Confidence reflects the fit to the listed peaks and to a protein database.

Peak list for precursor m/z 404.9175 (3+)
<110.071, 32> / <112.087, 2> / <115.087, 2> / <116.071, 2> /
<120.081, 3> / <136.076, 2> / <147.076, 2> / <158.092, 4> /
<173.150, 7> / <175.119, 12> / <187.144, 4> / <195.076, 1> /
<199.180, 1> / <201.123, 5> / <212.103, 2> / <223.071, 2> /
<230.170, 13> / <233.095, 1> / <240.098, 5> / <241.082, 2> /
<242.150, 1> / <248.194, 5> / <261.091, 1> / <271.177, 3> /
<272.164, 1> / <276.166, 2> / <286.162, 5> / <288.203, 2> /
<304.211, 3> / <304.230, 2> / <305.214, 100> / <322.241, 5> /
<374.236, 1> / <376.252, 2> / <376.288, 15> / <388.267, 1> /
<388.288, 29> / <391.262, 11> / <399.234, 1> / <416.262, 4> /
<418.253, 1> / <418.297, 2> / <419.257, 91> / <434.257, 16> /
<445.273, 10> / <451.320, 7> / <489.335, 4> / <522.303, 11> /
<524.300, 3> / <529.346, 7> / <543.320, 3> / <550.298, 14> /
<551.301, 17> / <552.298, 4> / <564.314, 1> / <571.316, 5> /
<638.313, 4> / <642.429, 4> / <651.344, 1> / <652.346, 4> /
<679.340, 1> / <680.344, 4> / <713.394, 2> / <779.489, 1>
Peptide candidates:
  [TMTpro]-EHLIQLR: 0.99
Mass error: -0.4 ppm
Matched intensity: 39%
Bonds covered: 6 of 6
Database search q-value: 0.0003
Protein match: TBC1 domain family member 10A (TBC1D10A, Q9BXI6)
Observed mass: 1211.731 Da
Interpreted peaks: immonium H = 110.07, immonium R-17 = 112.09, y1-17 = 158.09, y1 = 175.12, y2-17 = 271.18, b2(2+) = 286.16, y2 = 288.20, intact tag = 305.21, y3 = 416.26, b1 = 434.26, y4 = 529.35, a2 = 543.32, b2 = 571.32, y5 = 642.43, y6 = 779.49

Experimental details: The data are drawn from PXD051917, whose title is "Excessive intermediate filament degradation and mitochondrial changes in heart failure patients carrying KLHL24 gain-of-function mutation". The sample was taken from Homo sapiens. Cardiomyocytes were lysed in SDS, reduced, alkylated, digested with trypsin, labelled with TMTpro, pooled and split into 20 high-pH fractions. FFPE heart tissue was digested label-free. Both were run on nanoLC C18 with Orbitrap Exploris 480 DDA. Digestion enzyme: trypsin. Spectra were recorded on Orbitrap Exploris 480 using HCD fragmentation.